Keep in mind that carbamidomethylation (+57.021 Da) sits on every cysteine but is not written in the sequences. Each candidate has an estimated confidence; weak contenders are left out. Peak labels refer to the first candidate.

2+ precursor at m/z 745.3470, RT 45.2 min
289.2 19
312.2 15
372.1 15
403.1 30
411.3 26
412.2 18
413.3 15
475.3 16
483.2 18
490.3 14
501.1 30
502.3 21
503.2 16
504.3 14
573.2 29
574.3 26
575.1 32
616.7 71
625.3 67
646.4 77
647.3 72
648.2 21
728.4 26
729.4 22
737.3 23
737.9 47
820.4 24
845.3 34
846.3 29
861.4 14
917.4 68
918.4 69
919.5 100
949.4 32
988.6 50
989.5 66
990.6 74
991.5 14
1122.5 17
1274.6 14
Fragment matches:
289.2 → y3 +AAK
475.3 → y5 +DA
646.4 → y7 +GN
917.4 → y10 +GDV
988.6 → y11 +A
403.1 → b3 +LEC
502.3 → b4 +V
573.2 → b5 +A
728.4 → y8-NH3
Best candidate: LECVAGDVGNDAAAK (fairly confident, 90%)
Mods: only the fixed ones; Chemical formula: C60H100N18O24S; Calculated mass: 1488.6879 Da; Error: -5.6 ppm; Explained intensity: 24%; Taxon: Prymnesium parvum; Precursor neutral mass: 1488.679 Da

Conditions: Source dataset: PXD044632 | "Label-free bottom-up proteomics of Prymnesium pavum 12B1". Biological source: Prymnesium parvum. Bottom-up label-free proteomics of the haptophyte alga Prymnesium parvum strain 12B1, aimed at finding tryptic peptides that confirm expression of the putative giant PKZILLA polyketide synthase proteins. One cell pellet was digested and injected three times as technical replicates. Conditions of this sample: strain: 12B1; material: lyophilized cell pellet; extract: tryptic peptides (urea/SDS lysate). Digestion: trypsin. These are CID spectra acquired on Orbitrap Fusion. Fragment masses are of low resolution, good to about 0.5 m/z.